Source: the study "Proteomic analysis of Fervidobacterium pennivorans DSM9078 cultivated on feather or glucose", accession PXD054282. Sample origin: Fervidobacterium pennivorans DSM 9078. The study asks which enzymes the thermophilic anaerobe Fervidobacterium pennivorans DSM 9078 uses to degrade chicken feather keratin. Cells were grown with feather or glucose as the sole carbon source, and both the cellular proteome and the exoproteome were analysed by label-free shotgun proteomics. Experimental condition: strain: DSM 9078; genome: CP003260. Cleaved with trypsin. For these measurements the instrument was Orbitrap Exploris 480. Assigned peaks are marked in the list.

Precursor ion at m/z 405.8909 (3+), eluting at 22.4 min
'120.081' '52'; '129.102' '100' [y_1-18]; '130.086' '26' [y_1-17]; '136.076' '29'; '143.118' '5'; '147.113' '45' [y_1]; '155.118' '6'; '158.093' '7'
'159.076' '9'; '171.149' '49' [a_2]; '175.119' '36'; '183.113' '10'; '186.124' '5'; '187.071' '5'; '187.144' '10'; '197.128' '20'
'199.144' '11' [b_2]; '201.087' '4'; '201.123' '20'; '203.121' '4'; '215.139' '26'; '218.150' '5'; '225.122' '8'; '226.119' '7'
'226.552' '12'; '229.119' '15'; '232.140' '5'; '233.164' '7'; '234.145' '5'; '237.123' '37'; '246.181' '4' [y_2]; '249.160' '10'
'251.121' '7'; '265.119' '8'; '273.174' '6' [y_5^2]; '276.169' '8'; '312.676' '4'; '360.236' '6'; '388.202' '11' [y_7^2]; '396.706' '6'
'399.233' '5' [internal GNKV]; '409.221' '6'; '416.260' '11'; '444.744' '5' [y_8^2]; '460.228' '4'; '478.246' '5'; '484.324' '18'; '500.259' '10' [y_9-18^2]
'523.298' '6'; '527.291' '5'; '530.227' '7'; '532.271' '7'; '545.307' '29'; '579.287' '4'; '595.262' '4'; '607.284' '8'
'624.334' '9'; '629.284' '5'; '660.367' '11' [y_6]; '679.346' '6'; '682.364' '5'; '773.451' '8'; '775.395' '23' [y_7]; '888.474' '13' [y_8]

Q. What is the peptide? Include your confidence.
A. VVELDDGNKVK (firm, 99%)

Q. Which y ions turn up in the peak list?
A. y1, y2, y5, y6, y7 and y8.

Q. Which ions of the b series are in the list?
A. b2.

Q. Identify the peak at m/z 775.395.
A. The m/z 775.395 peak is y_7, meaning the last 7 residues (DDGNKVK), charge 1+.

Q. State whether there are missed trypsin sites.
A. The chain stayed uncut after K9, which makes 1.